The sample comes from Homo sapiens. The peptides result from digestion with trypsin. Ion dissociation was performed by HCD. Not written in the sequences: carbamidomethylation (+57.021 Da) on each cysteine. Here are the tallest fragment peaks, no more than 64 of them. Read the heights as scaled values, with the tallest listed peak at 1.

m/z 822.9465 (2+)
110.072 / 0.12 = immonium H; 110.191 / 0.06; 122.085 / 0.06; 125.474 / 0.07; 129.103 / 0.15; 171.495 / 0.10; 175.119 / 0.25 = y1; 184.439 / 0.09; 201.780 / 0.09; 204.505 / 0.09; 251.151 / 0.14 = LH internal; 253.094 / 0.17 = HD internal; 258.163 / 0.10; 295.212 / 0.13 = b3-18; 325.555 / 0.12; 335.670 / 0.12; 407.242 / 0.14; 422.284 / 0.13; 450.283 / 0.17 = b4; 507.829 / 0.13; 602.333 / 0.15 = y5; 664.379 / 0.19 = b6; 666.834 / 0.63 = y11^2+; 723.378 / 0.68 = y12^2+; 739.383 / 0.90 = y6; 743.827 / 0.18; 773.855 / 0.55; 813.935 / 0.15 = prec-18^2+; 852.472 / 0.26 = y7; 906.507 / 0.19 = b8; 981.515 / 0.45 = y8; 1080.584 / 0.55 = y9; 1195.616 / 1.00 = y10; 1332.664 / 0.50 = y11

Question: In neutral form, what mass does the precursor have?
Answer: 1643.878 Da, obtained as 2 × (m/z − 1.00728).

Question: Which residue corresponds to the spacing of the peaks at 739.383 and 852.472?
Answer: Gap 113.089: leucine or isoleucine (L/I), residue mass 113.084.

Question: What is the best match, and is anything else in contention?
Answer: {"AKLHDVELHQVAER": "high"}

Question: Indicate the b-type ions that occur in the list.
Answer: b4, b6 and b8.